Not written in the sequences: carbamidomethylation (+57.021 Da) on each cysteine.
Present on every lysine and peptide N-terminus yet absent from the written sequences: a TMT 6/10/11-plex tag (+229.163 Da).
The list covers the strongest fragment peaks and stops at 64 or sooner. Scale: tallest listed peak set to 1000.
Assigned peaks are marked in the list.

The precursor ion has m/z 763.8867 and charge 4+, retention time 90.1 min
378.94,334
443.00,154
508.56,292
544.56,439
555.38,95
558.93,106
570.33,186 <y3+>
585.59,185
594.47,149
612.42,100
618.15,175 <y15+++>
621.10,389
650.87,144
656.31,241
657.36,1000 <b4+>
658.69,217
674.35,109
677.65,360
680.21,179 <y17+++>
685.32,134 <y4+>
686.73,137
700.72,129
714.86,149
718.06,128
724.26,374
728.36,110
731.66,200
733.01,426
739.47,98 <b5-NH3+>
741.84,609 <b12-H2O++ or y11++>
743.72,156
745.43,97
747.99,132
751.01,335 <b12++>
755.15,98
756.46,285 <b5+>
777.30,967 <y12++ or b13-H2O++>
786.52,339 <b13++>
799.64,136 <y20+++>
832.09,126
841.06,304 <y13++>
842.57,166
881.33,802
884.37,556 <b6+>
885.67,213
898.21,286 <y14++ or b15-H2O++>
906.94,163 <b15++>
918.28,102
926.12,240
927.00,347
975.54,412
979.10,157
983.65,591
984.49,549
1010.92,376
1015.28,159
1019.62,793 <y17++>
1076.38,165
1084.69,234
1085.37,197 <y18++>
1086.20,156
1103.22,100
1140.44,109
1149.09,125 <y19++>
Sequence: ENALVQMADGNQAQLAM(ox)SHLN(deam)GHK
Certainty: 98%
Other contenders: none close
Mods: oxidation on M17 and deamidation on N21; Formula: C122[13C]8H212N36[15N]2O42S2; Mass error: -3.1 ppm; Explained intensity: 40%; Bond coverage: 11 of 23; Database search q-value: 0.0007; Protein match: Polypyrimidine tract-binding protein 1 (PTBP1, P26599); Species: Homo sapiens; Observed mass: 3051.518 Da; Residues whose order the peaks leave open: E1-L4, A8-D9, G10-N11, Q14-L15, A16-L20, G22-K24

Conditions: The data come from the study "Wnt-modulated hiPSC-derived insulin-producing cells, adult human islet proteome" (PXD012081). The sample was taken from Homo sapiens. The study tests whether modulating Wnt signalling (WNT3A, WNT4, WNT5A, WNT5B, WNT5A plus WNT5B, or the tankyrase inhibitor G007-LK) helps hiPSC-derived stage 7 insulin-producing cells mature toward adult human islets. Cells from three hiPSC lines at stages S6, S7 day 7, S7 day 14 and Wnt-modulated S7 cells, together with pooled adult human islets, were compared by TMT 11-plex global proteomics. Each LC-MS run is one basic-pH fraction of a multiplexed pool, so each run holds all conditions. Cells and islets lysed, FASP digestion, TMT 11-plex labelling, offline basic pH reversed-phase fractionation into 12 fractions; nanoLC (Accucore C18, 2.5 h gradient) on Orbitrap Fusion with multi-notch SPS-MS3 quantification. Conditions of this sample: run type: fraction series; material: hiPSC-derived pancreatic endocrine cells and adult pancreatic islets (mixed in TMT pool); extract: basic pH reversed-phase peptide fraction. Protease for the digest: trypsin. Mass spectrometer: Orbitrap Fusion. Fragmentation method: CID. The fragment scans are low resolution (about ±0.5 m/z).